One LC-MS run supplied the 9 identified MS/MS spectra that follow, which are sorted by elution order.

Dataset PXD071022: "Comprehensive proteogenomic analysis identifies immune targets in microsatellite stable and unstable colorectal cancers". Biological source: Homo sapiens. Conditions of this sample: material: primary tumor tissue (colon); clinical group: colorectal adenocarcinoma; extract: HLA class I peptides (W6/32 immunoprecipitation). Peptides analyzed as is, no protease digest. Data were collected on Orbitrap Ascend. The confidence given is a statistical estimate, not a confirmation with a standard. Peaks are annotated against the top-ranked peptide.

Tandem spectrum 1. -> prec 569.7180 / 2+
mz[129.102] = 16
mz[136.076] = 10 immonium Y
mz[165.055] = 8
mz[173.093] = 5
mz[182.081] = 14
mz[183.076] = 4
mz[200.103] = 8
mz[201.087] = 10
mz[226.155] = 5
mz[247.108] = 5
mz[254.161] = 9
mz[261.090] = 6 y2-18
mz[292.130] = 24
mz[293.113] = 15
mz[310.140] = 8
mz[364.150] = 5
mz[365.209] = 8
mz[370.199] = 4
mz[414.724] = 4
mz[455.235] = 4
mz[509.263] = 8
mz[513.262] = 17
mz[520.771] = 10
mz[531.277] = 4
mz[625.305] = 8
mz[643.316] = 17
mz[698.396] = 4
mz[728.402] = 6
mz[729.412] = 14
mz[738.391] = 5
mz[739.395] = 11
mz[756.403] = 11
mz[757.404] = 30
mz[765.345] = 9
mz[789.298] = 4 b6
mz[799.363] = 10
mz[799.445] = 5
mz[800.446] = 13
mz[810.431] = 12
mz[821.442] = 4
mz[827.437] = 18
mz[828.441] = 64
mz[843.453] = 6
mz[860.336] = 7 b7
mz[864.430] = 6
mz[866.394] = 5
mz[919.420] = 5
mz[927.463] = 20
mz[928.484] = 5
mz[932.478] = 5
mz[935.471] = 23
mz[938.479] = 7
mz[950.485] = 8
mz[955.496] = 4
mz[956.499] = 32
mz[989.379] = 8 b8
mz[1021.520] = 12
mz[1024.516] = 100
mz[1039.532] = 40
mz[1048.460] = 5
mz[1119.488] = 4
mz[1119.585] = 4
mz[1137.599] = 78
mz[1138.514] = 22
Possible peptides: {"MHDYNQAEM": "90%"}
Probably co-isolated: ETRQQLAQY/2 at m/z 568.79, with 182.08 = y1 | 310.14 = y2 | 643.32 = b5 | 756.40 = b6 | 827.44 = b7 | 955.50 = b8

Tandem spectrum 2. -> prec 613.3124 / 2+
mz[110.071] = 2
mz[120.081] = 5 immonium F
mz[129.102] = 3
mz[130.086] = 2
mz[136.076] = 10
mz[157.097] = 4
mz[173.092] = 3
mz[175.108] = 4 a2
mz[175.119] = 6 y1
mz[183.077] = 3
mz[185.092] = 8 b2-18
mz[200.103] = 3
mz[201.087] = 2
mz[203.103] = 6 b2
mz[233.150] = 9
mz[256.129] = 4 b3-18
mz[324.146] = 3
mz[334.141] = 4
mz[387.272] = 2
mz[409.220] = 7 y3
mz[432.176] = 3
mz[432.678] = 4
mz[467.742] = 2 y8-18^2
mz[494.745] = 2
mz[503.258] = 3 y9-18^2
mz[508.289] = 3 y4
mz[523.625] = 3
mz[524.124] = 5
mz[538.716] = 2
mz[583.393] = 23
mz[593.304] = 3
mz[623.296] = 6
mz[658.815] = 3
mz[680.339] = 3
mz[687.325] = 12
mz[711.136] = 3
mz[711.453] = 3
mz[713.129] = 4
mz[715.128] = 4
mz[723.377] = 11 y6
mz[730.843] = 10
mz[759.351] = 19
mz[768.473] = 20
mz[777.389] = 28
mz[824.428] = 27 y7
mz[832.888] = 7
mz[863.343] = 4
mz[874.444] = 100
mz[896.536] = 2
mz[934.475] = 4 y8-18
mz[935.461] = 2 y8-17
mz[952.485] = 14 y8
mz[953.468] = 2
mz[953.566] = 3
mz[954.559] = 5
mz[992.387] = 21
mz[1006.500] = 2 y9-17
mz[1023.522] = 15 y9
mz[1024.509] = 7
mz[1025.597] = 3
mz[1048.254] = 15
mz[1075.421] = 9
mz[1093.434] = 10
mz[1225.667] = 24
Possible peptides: {"TTAQTNTVSFR": "99%"}
Probably co-isolated: EAAGQGQPVLVR/2 at m/z 612.84, with 201.09 = b2 | 387.27 = y3 | 583.39 = y5 | 711.45 = y6 | 768.47 = y7 | 896.54 = y8

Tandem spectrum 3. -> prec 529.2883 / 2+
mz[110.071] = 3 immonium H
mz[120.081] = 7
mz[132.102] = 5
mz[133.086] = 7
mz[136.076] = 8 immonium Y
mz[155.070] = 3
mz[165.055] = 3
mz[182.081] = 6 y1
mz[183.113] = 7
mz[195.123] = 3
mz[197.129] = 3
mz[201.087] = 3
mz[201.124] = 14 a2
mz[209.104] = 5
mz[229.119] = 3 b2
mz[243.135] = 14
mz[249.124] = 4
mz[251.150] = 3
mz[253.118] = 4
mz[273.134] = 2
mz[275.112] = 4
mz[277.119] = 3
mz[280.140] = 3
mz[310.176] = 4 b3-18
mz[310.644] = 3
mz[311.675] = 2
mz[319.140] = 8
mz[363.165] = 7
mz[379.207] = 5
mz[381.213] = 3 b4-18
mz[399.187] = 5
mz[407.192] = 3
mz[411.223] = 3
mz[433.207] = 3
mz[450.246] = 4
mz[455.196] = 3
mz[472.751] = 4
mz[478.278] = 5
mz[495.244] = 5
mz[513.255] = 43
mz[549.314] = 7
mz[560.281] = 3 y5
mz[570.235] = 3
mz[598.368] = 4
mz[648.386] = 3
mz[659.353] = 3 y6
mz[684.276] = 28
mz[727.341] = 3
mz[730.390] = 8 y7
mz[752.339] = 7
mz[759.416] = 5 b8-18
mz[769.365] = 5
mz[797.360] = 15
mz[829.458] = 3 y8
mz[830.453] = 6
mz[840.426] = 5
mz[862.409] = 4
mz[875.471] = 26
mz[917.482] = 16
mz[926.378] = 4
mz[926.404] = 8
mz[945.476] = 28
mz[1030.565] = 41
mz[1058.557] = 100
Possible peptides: {"EVVAVAHAVY": "90%"}

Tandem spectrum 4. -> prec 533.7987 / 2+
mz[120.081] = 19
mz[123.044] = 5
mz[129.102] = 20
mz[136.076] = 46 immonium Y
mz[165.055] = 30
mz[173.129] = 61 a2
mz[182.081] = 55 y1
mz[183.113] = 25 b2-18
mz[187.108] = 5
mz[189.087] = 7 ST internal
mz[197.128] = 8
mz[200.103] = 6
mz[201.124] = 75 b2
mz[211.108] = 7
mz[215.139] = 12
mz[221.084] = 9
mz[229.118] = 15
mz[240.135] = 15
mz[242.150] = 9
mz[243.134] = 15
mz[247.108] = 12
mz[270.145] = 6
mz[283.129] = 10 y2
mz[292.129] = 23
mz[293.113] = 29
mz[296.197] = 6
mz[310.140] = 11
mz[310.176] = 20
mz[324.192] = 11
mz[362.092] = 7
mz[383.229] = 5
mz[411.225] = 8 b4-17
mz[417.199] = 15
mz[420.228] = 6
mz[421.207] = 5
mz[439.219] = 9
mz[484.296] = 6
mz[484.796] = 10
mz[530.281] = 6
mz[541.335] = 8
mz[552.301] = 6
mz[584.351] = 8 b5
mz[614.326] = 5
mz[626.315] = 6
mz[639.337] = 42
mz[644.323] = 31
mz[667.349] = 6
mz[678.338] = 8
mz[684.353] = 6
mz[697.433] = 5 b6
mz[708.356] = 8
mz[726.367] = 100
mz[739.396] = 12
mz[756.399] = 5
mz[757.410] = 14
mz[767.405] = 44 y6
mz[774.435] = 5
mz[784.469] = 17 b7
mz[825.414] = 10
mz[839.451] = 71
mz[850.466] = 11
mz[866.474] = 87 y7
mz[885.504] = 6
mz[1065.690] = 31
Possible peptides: {"SLVQRISTY": "99%"}

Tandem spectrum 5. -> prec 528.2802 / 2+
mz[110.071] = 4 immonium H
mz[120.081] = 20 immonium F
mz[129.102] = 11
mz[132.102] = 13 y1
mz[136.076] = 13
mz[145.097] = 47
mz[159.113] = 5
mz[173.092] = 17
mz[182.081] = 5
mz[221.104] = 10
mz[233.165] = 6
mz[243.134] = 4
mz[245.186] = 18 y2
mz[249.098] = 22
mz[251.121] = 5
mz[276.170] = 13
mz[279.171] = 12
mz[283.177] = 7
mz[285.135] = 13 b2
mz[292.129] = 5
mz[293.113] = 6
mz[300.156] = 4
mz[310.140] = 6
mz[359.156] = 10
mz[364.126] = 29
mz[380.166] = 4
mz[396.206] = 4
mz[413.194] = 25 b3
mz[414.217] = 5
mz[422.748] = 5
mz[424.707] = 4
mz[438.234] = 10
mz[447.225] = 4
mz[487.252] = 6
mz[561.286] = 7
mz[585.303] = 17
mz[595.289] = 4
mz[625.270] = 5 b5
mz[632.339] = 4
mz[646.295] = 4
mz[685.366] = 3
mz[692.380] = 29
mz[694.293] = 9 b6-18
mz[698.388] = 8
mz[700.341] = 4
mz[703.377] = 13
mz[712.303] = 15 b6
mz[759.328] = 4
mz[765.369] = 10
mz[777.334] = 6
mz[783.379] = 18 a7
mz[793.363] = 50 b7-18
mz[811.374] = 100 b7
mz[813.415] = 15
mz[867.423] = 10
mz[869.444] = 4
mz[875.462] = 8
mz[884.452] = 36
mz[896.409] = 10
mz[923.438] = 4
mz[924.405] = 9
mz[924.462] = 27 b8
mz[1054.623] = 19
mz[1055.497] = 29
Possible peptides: {"FHQPDSVIL": "99%"}
Probably co-isolated: TAADIFKQY/2 at m/z 528.77, with 173.09 = b2 | 182.08 = y1 | 310.14 = y2 | 359.16 = b4 | 438.23 = y3 | 585.30 = y4 | 698.39 = y5 | 813.42 = y6 | 875.46 = b8 | 884.45 = y7

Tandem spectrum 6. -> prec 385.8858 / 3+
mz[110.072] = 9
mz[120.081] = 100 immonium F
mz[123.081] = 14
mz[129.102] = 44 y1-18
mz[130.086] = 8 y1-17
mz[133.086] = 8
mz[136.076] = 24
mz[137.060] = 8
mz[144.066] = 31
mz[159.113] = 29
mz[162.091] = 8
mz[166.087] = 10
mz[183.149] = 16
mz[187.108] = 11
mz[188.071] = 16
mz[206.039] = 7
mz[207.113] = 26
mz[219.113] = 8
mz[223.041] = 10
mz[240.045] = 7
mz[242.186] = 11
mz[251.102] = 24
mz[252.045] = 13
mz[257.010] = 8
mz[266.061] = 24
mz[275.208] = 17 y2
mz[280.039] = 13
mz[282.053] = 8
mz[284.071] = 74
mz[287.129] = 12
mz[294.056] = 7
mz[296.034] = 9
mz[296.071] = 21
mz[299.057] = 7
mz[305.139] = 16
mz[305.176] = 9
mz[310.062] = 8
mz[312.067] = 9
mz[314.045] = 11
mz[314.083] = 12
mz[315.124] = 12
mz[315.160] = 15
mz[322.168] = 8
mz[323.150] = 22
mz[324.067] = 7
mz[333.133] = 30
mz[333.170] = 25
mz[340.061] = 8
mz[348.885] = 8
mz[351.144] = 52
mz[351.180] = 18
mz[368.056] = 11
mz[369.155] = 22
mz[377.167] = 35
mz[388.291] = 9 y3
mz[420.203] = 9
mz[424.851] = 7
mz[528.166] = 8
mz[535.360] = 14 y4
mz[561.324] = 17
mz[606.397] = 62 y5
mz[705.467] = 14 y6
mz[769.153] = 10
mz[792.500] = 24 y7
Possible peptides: {"DTFSVAFIKK": "99%"}

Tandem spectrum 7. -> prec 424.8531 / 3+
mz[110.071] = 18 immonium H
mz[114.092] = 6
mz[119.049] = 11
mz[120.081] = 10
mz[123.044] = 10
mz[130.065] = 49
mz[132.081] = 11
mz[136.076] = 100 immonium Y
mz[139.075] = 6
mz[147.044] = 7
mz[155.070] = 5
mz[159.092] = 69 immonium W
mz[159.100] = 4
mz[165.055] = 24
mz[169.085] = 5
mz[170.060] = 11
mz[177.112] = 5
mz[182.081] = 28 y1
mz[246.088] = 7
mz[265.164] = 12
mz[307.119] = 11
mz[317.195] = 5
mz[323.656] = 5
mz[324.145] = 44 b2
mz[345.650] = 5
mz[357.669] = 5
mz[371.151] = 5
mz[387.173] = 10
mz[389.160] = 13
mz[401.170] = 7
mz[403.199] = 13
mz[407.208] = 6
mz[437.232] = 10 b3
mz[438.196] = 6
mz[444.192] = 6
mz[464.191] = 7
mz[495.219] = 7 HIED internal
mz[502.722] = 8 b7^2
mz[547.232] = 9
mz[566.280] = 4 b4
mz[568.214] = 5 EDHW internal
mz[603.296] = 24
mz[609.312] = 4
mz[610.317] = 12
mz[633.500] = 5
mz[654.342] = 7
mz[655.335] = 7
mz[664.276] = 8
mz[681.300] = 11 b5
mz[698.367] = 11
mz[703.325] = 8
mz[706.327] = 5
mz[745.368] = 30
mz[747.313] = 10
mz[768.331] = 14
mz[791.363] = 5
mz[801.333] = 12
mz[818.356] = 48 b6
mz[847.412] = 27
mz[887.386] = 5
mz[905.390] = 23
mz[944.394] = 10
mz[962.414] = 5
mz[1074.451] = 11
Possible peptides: {"WHIEDHWSY": "99%"}

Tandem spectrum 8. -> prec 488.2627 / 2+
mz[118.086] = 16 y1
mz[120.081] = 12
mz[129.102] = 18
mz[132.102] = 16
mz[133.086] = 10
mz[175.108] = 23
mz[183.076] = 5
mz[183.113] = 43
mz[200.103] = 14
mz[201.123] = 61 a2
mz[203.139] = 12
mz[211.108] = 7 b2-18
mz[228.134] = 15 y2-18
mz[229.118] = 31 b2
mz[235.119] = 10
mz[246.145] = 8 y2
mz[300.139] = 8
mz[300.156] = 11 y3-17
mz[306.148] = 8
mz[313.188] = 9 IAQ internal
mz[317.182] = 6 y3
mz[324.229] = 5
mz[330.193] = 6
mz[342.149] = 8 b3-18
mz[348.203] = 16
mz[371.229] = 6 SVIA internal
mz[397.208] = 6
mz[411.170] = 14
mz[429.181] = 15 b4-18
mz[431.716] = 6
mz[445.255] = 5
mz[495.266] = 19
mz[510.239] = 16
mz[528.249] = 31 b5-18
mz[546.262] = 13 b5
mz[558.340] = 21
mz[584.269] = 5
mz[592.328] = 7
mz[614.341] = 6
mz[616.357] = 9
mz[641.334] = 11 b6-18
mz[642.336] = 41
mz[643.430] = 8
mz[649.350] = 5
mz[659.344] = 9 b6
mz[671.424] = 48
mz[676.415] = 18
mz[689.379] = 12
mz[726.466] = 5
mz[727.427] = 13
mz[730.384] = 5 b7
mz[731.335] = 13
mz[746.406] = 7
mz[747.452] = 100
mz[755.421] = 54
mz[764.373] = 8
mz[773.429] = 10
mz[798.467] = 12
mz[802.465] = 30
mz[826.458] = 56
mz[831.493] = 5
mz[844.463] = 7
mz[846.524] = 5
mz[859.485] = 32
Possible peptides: {"EVMSVIAQV": "99%"}
Probably co-isolated: IPHPLIMGV/2 at m/z 488.79, with 175.11 = y2 | 306.15 = y3 | 348.20 = b3 | 445.26 = b4 | 558.34 = b5 | 671.42 = b6 | 802.47 = b7 | 859.49 = b8

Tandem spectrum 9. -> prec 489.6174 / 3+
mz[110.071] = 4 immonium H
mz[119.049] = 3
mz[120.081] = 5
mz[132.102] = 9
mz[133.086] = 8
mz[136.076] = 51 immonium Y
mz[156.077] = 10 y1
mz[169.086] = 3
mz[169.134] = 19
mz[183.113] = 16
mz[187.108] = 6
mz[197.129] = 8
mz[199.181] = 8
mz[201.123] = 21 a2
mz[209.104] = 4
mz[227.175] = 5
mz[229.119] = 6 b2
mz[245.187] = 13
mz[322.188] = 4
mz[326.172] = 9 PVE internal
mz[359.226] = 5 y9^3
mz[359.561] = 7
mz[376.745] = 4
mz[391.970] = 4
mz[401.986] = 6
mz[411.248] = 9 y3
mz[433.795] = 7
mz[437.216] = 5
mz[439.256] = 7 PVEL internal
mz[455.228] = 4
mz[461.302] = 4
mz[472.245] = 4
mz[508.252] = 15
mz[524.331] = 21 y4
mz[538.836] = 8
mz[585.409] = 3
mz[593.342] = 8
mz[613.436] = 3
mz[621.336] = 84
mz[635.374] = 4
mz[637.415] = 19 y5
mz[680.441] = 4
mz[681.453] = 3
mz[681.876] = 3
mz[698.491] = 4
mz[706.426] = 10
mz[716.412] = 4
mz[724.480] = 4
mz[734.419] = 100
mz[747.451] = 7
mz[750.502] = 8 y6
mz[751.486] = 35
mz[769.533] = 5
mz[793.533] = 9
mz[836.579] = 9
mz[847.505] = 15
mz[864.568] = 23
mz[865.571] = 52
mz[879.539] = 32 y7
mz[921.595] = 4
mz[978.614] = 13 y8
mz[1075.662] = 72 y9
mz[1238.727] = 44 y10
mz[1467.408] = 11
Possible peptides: {"EVYPVELLLVRH": "99%"}
Probably co-isolated: AHLDAILIL/2 at m/z 489.80, with 132.10 = y1 | 209.10 = b2 | 245.19 = y2 | 322.19 = b3 | 437.22 = b4 | 508.25 = b5 | 621.34 = b6 | 734.42 = b7 | 847.51 = b8